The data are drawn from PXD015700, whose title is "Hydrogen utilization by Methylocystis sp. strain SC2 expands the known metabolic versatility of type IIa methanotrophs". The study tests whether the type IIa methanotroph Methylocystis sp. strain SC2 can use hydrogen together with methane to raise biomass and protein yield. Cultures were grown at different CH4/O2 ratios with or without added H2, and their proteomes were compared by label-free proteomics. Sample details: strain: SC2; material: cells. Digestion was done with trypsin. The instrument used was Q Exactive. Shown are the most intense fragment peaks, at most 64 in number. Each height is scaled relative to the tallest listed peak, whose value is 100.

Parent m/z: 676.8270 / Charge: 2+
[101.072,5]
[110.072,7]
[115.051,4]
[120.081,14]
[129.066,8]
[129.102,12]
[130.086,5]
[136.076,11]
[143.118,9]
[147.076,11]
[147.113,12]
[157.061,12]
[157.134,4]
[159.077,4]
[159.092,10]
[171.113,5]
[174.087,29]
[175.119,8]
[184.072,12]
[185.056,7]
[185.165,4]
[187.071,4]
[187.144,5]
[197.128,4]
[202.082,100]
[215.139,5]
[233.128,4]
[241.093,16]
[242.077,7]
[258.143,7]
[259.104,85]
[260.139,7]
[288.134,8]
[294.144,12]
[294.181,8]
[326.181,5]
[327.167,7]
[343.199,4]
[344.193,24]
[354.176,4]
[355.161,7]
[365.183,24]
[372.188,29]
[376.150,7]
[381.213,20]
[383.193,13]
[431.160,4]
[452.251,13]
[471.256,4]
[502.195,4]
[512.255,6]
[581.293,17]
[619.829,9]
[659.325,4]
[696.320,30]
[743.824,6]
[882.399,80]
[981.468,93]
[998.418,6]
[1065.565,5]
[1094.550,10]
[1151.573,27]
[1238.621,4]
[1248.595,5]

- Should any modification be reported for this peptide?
  No modifications to list.

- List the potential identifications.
    NSGIVWDEASFK (0.99)

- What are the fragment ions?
  imm(F) at 120.081, y1-18 at 129.102, y1-17 at 130.086, internal GI-28 at 143.118, y1 at 147.113, internal AS at 159.077, imm(W) at 159.092, internal GI at 171.113, a2 at 174.087, b2-18 at 184.072, b2-17 at 185.056, b2 at 202.082, b3-18 at 241.093, b3-17 at 242.077, internal SGI at 258.143, b3 at 259.104, y2 at 294.181, a4 at 344.193, b4-18 at 354.176, b4-17 at 355.161, b4 at 372.188, y3 at 381.213, internal WDE at 431.160, y4 at 452.251, b5 at 471.256, internal WDEA at 502.195, y5 at 581.293, y6 at 696.320, y7 at 882.399, y8 at 981.468, y9 at 1094.550, y10 at 1151.573

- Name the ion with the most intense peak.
  What appears at m/z 202.082 is b2, namely the first 2 residues (NS), charge 1+.

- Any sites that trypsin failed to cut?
  It has none.

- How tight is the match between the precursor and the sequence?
  -1.0 ppm, based on a calculated m/z of 676.8277.